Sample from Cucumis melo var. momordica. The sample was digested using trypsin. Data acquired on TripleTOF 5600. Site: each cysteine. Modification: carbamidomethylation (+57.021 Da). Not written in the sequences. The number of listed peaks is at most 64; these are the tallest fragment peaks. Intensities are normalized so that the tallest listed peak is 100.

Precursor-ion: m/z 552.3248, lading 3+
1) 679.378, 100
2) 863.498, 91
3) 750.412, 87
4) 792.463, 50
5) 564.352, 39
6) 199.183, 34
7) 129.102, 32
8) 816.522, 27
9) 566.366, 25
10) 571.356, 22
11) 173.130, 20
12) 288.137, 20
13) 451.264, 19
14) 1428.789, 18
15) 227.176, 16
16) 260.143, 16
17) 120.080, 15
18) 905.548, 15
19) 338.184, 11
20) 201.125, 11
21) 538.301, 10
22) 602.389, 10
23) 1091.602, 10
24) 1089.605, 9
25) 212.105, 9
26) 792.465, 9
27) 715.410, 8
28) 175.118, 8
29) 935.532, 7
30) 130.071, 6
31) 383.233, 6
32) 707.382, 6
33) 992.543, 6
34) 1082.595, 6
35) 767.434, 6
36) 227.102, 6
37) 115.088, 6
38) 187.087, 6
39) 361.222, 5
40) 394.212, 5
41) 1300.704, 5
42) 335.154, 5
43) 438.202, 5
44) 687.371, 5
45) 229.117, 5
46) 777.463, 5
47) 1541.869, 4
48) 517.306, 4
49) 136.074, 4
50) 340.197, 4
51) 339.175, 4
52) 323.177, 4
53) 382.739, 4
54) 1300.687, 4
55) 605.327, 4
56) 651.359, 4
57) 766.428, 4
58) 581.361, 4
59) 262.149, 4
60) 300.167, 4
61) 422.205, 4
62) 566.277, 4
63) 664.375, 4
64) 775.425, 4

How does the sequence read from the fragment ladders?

Neutral precursor mass: 1653.953 Da, from m/z 552.3248 at charge 3+.

The y ions, taken from the C-terminus, build up from water plus a proton (19.018):
y1 175.118: +156.100 = R
y2 338.184: +163.066 = Y
y3 451.264: +113.080 = L/I
y4 564.352: +113.088 = L/I
y5 679.378: +115.026 = D
y6 750.412: +71.034 = A
y7 863.498: +113.086 = L/I
y8 992.543: +129.045 = E
y9 1089.605: +97.062 = P
y11 1300.687: +211.082 = a mass that would fit N + P
y12 1428.789: +128.102 = K
y13 1541.869: +113.080 = L/I
Gap between the last y ion and the whole peptide (MH+): 113.09 = L/I

The b-ion series, read from the N-terminus, with a start of 1.007 (one proton):
b2 227.176: +226.169 = tentatively L/I + L/I
b? 566.366: +339.190 = a gap, not read here
b? 792.463: +226.097 = a mass that would fit E + P
b? 905.548: +113.085 = L/I
b? 1091.602: +186.054 = a mass that would fit A + D, or E + G

Together the steps give LLK[211.082 Da]PELADLLYR, with each open stretch written as its mass. Any L could be I.

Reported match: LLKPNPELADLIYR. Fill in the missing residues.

PN accounts for the 211.082 gap (calc. 211.096).
Whole peptide: calculated 1653.945 Da, measured 1653.953.

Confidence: near certain
Peak labels: y1 175.12 | y2 338.18 | y3 451.26 | y4 564.35 | y5 679.38 | y5++ 340.20 | y6 750.41 | y7 863.50 | y8 992.54 | y9 1089.61 | y11 1300.69 | y12 1428.79 | y13 1541.87 | b2 227.18 | b5 566.37 | b7 792.46 | b8 905.55 | b10 1091.60 | b7-NH3 775.43 | a2 199.18 | int(DL-CO) 201.13 | int(PN) 212.11 | int(PE) 227.10 | int(DL) 229.12 | int(PNPE) 438.20 | Imm-Y 136.07